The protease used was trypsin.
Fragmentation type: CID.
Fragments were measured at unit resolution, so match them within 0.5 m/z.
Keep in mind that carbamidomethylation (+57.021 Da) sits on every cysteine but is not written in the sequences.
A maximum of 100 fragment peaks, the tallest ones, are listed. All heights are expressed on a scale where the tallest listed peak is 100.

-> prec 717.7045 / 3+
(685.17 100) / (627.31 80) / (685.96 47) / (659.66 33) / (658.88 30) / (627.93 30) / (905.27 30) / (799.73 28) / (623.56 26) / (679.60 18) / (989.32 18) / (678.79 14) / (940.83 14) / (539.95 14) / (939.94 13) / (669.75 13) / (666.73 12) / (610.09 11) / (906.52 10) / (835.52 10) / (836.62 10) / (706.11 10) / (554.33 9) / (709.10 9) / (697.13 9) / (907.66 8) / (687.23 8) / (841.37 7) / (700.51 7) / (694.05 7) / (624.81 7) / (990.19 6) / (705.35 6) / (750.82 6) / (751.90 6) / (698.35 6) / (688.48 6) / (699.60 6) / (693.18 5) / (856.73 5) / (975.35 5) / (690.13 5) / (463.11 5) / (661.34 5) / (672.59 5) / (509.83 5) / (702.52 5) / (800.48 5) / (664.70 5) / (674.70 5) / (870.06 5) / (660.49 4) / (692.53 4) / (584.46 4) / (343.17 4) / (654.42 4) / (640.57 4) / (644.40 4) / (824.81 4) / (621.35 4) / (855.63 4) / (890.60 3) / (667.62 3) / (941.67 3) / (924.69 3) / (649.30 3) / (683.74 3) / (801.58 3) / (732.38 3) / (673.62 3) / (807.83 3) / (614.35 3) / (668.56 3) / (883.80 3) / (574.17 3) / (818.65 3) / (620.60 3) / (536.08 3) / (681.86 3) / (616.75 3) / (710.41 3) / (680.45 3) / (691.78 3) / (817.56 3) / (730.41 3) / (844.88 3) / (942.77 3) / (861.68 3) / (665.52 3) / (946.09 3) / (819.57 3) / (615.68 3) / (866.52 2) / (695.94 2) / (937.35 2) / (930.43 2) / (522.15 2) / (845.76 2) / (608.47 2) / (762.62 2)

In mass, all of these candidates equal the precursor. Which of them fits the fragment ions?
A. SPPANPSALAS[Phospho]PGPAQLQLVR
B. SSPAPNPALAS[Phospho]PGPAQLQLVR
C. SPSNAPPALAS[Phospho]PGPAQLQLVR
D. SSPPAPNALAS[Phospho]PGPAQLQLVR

B
Ion matches (b and y): 9 for A, 16 for B, 13 for C and 13 for D.

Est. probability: 0.99
Peak assignments: precursor-H3PO4+++ = 685.17; y12++ = 658.88; y17++ = 905.27; y15++ = 799.73; y11++ = 623.56; y19++ or b20++ = 989.32; y18++ = 940.83; y10++ = 539.95; y13-H3PO4++ = 666.73; y12-H3PO4++ = 610.09; b9 = 835.52; b6 = 554.33; b4 = 343.17; y8 = 924.69